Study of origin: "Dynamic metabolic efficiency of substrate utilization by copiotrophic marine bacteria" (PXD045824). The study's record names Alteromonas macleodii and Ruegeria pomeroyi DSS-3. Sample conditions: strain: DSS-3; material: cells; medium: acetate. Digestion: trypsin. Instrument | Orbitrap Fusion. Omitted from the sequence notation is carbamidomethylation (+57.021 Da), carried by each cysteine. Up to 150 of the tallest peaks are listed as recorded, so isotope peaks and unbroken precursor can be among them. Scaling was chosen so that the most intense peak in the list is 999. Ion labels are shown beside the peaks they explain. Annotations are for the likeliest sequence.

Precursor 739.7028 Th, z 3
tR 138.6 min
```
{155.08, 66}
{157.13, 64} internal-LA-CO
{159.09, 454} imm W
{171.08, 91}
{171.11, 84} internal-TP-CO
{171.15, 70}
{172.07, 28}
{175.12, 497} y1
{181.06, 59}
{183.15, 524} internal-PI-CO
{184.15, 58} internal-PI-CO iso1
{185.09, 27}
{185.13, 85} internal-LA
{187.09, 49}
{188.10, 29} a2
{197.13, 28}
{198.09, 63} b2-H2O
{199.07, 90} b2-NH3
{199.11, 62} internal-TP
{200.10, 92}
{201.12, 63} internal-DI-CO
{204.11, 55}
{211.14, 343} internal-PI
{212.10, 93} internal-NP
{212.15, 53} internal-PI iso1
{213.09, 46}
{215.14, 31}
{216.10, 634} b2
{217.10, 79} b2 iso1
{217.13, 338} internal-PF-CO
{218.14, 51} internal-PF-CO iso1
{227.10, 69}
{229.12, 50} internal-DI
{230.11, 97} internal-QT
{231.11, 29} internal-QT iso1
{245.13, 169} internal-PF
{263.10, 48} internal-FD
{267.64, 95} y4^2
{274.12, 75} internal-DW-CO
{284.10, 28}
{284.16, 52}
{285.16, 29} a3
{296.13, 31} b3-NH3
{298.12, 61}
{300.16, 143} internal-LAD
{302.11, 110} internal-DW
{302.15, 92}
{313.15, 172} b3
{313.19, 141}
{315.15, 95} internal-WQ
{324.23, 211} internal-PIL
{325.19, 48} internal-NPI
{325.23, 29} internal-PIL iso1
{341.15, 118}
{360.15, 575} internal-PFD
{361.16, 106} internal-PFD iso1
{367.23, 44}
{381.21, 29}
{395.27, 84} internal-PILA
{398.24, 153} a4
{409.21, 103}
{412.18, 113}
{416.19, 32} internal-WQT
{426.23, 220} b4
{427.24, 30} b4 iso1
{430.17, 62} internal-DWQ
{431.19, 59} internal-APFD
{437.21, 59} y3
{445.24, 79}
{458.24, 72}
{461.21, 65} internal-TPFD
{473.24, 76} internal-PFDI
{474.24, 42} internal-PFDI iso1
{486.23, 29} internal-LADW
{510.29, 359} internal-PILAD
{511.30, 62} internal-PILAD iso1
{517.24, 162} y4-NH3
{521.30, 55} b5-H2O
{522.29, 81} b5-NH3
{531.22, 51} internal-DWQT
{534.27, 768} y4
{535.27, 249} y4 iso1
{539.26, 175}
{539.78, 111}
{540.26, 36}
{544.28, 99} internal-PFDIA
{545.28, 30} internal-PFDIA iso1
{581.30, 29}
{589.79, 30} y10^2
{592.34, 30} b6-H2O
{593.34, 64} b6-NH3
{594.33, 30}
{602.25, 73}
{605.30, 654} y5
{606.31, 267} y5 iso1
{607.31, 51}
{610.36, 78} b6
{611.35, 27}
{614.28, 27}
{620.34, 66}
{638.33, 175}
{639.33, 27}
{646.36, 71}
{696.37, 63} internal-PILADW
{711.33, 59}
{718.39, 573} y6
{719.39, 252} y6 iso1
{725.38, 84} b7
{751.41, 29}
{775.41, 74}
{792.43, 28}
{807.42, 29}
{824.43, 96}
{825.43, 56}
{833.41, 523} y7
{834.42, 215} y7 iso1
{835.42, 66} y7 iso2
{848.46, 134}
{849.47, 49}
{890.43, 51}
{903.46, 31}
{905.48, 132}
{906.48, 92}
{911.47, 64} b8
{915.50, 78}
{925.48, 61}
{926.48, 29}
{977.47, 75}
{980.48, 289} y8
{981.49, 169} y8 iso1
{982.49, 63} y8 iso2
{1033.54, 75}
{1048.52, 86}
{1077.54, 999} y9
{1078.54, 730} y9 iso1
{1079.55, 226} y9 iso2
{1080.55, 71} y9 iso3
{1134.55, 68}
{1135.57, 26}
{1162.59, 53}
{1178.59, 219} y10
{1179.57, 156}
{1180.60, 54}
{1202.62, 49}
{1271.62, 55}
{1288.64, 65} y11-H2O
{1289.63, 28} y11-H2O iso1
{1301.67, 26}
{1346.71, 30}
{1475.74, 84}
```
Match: TNPILADWQTPFDIAPFDR [firm, 99%]
Modifications: none | Molecular formula: C103H149N25O30 | Theoretical neutral mass: 2216.0902 Da | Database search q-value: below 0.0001 | Protein's organism: Ruegeria pomeroyi | Precursor neutral mass: 2216.087 Da | Order not fixed by the main ion series: T1-N2, L5-A6, F17-D18